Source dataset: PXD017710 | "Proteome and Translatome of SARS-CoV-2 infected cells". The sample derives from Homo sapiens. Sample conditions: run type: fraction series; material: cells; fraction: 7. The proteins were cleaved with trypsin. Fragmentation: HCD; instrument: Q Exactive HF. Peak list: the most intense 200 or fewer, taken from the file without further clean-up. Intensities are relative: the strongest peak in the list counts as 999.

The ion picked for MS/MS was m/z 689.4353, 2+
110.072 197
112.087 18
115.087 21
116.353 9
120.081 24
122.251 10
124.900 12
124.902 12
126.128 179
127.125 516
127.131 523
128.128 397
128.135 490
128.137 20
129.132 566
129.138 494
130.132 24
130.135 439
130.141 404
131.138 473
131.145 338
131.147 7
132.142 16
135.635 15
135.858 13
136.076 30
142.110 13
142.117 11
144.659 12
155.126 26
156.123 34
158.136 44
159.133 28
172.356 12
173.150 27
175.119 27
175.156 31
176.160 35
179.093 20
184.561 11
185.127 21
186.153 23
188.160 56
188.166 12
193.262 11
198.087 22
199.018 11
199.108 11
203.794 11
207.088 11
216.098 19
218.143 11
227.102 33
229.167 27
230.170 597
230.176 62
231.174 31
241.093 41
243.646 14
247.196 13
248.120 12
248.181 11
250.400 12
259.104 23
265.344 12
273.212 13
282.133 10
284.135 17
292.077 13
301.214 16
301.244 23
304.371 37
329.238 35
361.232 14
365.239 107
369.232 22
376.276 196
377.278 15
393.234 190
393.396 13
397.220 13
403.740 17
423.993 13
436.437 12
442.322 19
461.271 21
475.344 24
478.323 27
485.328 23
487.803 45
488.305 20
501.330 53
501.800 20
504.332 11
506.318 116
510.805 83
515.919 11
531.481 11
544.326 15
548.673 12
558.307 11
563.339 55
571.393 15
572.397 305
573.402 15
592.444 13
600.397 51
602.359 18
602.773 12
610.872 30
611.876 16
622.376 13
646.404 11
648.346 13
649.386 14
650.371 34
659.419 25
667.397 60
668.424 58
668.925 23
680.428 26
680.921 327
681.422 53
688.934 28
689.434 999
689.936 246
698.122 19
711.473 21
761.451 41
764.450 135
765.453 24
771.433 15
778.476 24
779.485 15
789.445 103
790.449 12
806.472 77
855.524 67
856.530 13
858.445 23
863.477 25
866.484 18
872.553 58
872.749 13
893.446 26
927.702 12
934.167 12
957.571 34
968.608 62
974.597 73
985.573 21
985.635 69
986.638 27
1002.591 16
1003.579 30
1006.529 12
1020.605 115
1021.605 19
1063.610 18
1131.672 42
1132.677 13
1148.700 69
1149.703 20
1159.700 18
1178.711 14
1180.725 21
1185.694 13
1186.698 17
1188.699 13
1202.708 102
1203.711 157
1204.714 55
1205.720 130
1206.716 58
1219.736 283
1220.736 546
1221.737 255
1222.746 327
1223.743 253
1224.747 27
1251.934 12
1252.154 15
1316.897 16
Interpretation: [+229.1629]-YLGSRPVK[+229.1629] - near certain
Monoisotopic mass: 1376.8546 Da
Error: +1.1 ppm
Explained intensity: 64%
From protein: Splicing factor 3B subunit 3 (SF3B3, Q15393)
Taxon: Homo sapiens
Residues whose order the peaks leave open: none
Peak assignments:
m/z 112.087: imm. R-NH3
m/z 126.128: reporter ion
m/z 127.125: reporter ion
m/z 127.131: reporter ion
m/z 128.128: reporter ion
m/z 128.135: reporter ion
m/z 128.137: reporter ion
m/z 129.132: reporter ion
m/z 129.138: reporter ion
m/z 130.132: reporter ion
m/z 130.135: reporter ion
m/z 130.141: reporter ion
m/z 131.138: reporter ion
m/z 131.145: reporter ion
m/z 131.147: reporter ion
m/z 132.142: reporter ion+i
m/z 136.076: imm. Y
m/z 230.170: whole tag
m/z 231.174: whole tag+i
m/z 365.239: a1
m/z 376.276: y1
m/z 377.278: y1+i
m/z 393.234: b1
m/z 403.740: b5(2+)
m/z 475.344: y2
m/z 478.323: a2
m/z 501.800: b7(2+)
m/z 506.318: b2
m/z 563.339: b3
m/z 572.397: y3
m/z 573.402: y3+i
m/z 622.376: a4
m/z 650.371: b4
m/z 680.428: parent-H2O(2+)
m/z 680.921: parent-NH3(2+)
m/z 681.422: parent-NH3(2+)+i
m/z 689.434: parent(2+)
m/z 689.936: parent(2+)+i
m/z 711.473: y4-NH3
m/z 778.476: a5
m/z 779.485: a5+i
m/z 789.445: b5-NH3
m/z 790.449: b5-NH3+i
m/z 806.472: b5
m/z 855.524: y6-NH3
m/z 856.530: y6-NH3+i
m/z 872.553: y6
m/z 968.608: y7-NH3
m/z 974.597: a7
m/z 985.573: b7-NH3
m/z 985.635: y7
m/z 986.638: y7+i
m/z 1002.591: b7